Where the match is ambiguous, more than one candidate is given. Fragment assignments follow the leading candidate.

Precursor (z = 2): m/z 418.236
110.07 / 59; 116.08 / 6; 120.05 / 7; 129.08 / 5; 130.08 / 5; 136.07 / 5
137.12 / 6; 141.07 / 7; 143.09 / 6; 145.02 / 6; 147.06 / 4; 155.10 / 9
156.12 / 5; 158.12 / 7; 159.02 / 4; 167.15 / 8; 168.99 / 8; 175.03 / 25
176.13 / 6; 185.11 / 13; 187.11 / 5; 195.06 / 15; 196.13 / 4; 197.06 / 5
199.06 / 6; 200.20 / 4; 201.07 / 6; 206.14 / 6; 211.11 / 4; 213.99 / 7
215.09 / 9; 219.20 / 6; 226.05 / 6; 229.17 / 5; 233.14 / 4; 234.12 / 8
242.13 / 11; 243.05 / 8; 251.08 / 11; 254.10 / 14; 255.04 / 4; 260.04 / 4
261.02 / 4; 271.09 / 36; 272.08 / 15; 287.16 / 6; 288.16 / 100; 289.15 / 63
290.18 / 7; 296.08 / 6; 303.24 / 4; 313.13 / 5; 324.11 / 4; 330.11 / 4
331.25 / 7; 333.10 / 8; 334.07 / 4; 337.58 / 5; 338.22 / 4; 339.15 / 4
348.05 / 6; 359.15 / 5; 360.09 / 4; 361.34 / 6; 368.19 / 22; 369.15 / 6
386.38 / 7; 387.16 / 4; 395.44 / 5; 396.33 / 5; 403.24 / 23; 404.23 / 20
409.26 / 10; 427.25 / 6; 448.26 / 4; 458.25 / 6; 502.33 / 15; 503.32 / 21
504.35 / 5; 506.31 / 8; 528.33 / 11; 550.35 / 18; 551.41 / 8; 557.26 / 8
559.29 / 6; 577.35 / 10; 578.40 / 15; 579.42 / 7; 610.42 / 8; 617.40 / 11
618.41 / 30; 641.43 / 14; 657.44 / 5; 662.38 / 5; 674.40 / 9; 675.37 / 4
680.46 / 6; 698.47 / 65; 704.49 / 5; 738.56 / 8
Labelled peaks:
m/z 185.11: y1 +R[Label:13C(6)15N(4)]
m/z 427.25: y3 +LE
m/z 528.33: y4 +T
m/z 641.43: y5 +L
m/z 698.47: y6 +G
m/z 195.06: b2 +HG
m/z 680.46: y6-H2O
What it could be:
  HGLTLER[Label:13C(6)15N(4)], probability 0.99
Modifications: a heavy SILAC label on R7
Elemental formula: C29[13C]6H60N8[15N]4O11
Theoretical neutral mass: 834.4587 Da
Intensity explained: 12%
Protein's organism: Homo sapiens
Precursor neutral mass: 834.457 Da
Residues the ladder does not order: L5-E6

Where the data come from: Sample origin: Homo sapiens. The sample: strain: HEK293 Flp-In T-REx; material: whole cell lysate; medium: SILAC DMEM high glucose with 10% dialyzed FBS; time: 72 h after siRNA transfection; silac mix: TRABD siRNA versus non-targeting siRNA. Protease: trypsin. Mass spectrometer Orbitrap Ascend, fragmentation HCD. Fragments were measured at unit resolution, so match them within 0.5 m/z.